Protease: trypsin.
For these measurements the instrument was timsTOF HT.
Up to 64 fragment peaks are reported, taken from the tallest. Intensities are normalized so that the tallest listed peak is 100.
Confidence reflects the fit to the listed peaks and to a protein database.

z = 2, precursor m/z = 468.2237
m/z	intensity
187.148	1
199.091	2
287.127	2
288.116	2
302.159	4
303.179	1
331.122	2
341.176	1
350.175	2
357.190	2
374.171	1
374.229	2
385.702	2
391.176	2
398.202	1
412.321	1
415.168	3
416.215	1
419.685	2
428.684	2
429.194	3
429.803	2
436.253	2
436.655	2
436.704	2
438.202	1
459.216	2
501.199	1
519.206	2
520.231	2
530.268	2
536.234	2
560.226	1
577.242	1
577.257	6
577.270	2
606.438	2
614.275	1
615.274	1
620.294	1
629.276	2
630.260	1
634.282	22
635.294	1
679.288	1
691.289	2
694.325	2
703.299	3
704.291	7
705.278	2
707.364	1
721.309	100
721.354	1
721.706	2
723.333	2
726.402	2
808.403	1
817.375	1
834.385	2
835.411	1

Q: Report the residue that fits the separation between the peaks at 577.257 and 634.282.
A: The observed gap, 57.025, agrees with the residue mass of glycine (G), 57.021.

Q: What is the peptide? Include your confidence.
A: TLSGGESER
ID confidence: confident, 99%
Alternatives: none in contention

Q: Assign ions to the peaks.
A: a2 187.148, int SGGE 331.122, b4-H2O 341.176, y3-NH3 374.171, b5-H2O 398.202, b5 416.215, p-H2O++ 459.216, y4 520.231, y5-NH3 560.226, y5 577.257, b7-H2O 614.275, y6 634.282, y7-H2O 703.299, y7-NH3 704.291, y7 721.309, y8-NH3 817.375, y8 834.385

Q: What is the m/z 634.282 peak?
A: Ion y6 is the peak at m/z 634.282: the last 6 residues (GGESER), charge 1+.